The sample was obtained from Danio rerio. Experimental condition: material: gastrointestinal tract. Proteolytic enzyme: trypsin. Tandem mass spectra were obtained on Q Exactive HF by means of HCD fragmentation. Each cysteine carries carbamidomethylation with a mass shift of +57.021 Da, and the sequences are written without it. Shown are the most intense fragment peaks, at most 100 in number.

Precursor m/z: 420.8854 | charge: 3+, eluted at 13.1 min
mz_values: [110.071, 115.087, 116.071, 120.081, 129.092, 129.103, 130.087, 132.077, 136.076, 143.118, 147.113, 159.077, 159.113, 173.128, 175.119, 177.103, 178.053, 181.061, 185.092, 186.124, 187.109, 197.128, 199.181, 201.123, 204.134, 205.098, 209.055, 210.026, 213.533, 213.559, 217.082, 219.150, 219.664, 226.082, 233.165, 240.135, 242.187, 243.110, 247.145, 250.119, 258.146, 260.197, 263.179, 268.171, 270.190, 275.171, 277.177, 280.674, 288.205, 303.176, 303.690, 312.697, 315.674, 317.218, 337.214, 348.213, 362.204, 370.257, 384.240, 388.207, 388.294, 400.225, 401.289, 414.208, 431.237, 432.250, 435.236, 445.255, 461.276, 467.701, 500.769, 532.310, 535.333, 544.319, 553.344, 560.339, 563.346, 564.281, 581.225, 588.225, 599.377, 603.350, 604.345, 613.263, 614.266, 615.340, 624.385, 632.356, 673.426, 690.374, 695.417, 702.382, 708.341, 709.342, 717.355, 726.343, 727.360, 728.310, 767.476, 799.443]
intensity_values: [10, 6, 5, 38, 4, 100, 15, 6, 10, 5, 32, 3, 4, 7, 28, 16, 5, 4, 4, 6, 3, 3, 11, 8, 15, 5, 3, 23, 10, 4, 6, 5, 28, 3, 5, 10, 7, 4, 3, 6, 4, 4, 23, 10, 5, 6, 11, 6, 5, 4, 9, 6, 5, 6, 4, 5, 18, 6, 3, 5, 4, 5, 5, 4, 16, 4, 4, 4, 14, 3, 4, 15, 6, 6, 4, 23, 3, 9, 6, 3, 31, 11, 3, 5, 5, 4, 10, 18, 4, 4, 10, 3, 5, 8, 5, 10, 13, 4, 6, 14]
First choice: NQEDTIGDLKK - moderate
Assignments:
  129.103 y1-H2O
  147.113 y1
  560.339 y5
  130.087 y1-NH3
  280.674 y5 2+
  673.426 y6
  445.255 y8 2+
  388.294 y3
  500.769 y9-H2O 2+
  243.110 b2
  337.214 y6 2+
  588.225 b5
  226.082 b2-NH3